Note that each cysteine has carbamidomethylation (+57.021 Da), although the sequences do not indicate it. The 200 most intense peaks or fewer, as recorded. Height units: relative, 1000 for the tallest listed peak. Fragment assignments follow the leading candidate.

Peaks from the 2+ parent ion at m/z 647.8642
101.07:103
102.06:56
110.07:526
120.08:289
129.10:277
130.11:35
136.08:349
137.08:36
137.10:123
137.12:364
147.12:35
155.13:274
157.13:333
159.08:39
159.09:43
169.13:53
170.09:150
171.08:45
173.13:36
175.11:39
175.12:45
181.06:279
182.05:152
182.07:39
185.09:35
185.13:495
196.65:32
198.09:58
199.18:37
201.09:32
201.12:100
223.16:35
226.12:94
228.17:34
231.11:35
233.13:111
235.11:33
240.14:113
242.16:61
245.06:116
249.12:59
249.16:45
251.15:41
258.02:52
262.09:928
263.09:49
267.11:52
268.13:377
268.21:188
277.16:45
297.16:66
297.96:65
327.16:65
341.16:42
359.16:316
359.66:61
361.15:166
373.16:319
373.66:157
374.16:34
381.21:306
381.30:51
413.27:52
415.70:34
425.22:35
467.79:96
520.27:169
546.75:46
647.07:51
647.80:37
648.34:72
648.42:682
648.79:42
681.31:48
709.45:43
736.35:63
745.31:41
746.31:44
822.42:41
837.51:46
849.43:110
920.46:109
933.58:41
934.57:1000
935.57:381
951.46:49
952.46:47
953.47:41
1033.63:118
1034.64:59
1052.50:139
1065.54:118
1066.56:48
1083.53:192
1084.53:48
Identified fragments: 185.13 [y1+ +R(+10.01)]; 709.45 [y6+]; 837.51 [y7+ +Q]; 934.57 [y8+ +P]; 467.79 [y8++]; 1033.63 [y9+ +V]; 262.09 [b2+ +NM(+15.99)]; 361.15 [b3+ +V]; 198.09 [b2-CH4SO+]; 245.06 [b2-NH3+]; 297.16 [b3-CH4SO+]; 101.07 [Imm-Q]; 263.09 [b2+ iso1]; 935.57 [y8+ iso1]; 1034.64 [y9+ iso1]
Ranking:
1. NM(+15.99)VPQQALVIR(+10.01) (near certain)
Modifications: oxidation on M2 and a heavy SILAC label on R11 | Formula: C49[13C]6H97N13[15N]4O16S | Theoretical neutral mass: 1293.7103 Da | Precursor error: +2.8 ppm | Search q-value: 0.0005 | Stretches of unproven order: N1-M2, Q6-I10

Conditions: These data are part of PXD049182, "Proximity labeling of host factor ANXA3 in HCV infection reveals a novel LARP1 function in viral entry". Conditions of this sample: organism: Homo sapiens; hepatitis C virus; strain: Huh7.5; material: cell lysate streptavidin pull-down; extract: biotinylated proteins, streptavidin enrichment, in-gel trypsin digest. Digestion: trypsin. Spectra were recorded on Q Exactive using HCD fragmentation.